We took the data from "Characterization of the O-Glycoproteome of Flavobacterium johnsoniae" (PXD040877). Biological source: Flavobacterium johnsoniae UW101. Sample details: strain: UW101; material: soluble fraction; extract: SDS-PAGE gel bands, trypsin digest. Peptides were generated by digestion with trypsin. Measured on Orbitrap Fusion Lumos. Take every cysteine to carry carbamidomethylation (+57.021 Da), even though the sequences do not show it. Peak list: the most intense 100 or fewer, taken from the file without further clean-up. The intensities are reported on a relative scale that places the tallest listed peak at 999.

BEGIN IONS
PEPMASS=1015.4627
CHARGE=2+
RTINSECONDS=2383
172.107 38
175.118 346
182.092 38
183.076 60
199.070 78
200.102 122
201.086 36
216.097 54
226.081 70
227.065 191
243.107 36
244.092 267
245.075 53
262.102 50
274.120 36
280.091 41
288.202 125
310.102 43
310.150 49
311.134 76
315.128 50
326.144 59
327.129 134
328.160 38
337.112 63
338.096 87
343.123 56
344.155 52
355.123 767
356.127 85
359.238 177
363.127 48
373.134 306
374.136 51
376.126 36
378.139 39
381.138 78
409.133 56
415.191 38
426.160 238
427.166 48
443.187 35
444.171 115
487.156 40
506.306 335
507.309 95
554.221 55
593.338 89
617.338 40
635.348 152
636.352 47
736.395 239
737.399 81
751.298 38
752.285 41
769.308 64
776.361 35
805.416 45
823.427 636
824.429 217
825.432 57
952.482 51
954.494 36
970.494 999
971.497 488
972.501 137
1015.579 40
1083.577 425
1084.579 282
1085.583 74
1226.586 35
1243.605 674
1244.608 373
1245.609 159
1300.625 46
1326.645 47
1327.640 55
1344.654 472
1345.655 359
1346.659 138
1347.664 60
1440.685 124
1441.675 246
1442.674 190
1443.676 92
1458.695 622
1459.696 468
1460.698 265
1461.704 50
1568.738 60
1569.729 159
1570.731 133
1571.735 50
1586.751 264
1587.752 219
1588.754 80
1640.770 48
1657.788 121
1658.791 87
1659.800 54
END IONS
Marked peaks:
  172.107 int QA-CO
  175.118 y1
  200.102 int QA
  216.097 int NT
  227.065 b2-H2O
  243.107 int QN
  244.092 int DQ
  245.075 b2
  274.120 int CI
  288.202 y2
  315.128 int DQA
  326.144 int QNT-H2O
  328.160 int QAQ
  344.155 int QNT
  355.123 b3-H2O
  356.127 b3-H2O iso1
  359.238 y3
  373.134 b3
  374.136 b3 iso1
  376.126 int NTC
  415.191 int AQNT
  426.160 b4-H2O
  427.166 b4-H2O iso1
  443.187 int DQAQ
  444.171 b4
  506.306 y4
  507.309 y4 iso1
  554.221 b5-H2O
  617.338 y5-H2O
  635.348 y5
  636.352 y5 iso1
  736.395 y6
  737.399 y6 iso1
  769.308 b7-H2O
  805.416 y7-H2O
  823.427 y7
  824.429 y7 iso1
  825.432 y7 iso2
  952.482 y8-H2O
  970.494 y8
  971.497 y8 iso1
  972.501 y8 iso2
  1083.577 y9
  1084.579 y9 iso1
  1085.583 y9 iso2
  1226.586 y10-NH3
  1243.605 y10
  1244.608 y10 iso1
  1245.609 y10 iso2
  1326.645 y11-H2O
  1327.640 y11-H2O iso1
  1344.654 y11
  1345.655 y11 iso1
  1346.659 y11 iso2
  1347.664 y11 iso3
  1440.685 y12-H2O
  1441.675 y12-NH3
  1442.674 y12-NH3 iso1
  1443.676 y12-NH3 iso2
  1458.695 y12
  1459.696 y12 iso1
  1460.698 y12 iso2
  1461.704 y12 iso3
  1568.738 y13-H2O
  1569.729 y13-NH3
  1570.731 y13-NH3 iso1
  1571.735 y13-NH3 iso2
  1586.751 y13
  1587.752 y13 iso1
  1588.754 y13 iso2
  1640.770 y14-NH3
  1657.788 y14
  1658.791 y14 iso1
  1659.800 y14 iso2
Best candidate: EDQAQNTCIFSTEFALR, 99%
Mods: only the fixed ones | Bond coverage: 15 of 16 | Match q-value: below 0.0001 | Protein match: Fused isobutyryl-CoA mutase (icmF, A5FHG1) | Location: 791-807 | Protein's organism: Flavobacterium johnsoniae